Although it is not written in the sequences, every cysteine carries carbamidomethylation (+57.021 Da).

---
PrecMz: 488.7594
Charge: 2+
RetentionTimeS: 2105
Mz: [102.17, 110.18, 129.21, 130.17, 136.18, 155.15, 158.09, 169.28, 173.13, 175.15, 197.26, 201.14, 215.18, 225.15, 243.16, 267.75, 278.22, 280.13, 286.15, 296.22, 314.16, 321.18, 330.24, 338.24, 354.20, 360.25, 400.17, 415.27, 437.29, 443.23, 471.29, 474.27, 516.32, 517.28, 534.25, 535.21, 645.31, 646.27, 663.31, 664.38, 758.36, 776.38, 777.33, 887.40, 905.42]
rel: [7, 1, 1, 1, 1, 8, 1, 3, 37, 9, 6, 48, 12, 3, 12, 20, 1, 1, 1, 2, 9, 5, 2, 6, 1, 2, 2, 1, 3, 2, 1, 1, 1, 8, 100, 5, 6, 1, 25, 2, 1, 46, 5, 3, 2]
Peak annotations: 175.15 is y1, 338.24 is y2, 437.29 is y3, 534.25 is y4, 267.75 is y4^2, 663.31 is y5, 776.38 is y6, 201.14 is b2, 314.16 is b3, 443.23 is b4, 321.18 is y2-NH3, 517.28 is y4-NH3, 645.31 is y5-H2O, 887.40 is y7-H2O, 173.13 is a2, 535.21 is y4 13C, 664.38 is y5 13C, 777.33 is y6 13C
Peptide call: AELEPVYR
How sure: very strong, 99%
Modifications: none
Molecular formula: C44H69N11O14
Mass error: +1.7 ppm
Matched intensity: 81%
Neutral mass: 975.504 Da
Order not shown by the fragments: A1-E2

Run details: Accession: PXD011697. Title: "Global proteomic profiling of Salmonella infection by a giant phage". The sample under study is from Salmonella phage SPN3US. The sample: material: cells; medium: M9CA medium with glucose. Protein digestion was performed with trypsin. MS/MS acquired on Orbitrap Fusion Lumos. Fragment m/z values are accurate only to about 0.5.